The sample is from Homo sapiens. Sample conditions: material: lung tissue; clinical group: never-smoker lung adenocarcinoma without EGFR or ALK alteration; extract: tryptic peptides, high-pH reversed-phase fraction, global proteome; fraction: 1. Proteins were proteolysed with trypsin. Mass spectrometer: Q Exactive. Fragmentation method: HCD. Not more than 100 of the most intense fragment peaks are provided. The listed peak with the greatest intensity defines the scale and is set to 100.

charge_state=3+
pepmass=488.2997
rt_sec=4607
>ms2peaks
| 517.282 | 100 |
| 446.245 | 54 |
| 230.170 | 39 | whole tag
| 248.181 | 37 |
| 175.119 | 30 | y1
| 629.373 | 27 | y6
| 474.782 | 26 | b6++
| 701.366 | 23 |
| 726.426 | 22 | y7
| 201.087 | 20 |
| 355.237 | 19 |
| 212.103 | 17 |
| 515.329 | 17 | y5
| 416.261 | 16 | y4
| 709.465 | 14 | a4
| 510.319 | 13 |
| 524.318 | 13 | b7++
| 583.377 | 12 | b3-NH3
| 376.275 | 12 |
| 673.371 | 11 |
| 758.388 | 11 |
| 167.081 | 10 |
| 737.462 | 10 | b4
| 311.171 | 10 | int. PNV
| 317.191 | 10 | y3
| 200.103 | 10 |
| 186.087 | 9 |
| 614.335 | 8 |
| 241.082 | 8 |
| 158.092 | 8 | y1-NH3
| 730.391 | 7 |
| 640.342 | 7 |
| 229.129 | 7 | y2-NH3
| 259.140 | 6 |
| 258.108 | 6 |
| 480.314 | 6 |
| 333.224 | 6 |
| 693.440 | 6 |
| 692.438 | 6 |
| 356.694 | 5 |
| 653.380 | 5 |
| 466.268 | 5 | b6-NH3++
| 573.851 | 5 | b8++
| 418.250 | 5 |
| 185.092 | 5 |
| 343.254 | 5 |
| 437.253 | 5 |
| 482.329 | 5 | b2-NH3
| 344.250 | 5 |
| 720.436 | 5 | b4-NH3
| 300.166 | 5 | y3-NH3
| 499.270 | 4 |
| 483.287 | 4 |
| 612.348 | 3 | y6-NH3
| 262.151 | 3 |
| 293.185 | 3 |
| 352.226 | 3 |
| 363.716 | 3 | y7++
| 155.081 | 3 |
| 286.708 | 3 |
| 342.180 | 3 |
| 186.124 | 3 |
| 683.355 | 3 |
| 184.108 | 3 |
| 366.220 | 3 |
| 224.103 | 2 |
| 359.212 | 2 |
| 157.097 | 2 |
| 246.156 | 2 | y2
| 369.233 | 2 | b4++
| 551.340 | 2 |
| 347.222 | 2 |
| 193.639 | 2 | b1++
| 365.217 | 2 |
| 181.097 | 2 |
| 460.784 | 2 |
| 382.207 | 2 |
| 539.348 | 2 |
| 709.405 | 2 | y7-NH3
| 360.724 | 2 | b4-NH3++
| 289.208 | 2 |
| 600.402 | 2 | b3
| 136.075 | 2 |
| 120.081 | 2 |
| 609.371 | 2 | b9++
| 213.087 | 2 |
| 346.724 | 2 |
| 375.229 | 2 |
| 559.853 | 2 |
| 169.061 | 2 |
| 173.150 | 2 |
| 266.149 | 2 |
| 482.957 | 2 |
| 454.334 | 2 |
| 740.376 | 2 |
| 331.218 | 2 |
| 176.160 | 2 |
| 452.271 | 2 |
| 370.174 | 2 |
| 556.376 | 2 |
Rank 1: [TMT6plex]-RLTHPNVVAAR
Confidence: 0.99
Also possible: none
PTMs: a TMT 6/10/11-plex tag on the N-terminus; Chemical formula: C61[13C]4H112N21[15N]O16; Precursor mass error: +2.8 ppm; Explained intensity: 36%; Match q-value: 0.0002; Protein match: Inhibitor of nuclear factor kappa-B kinase subunit beta (IKBKB, O14920); Organism: Homo sapiens; Measured neutral mass: 1461.877 Da; Order not shown by the fragments: L2-T3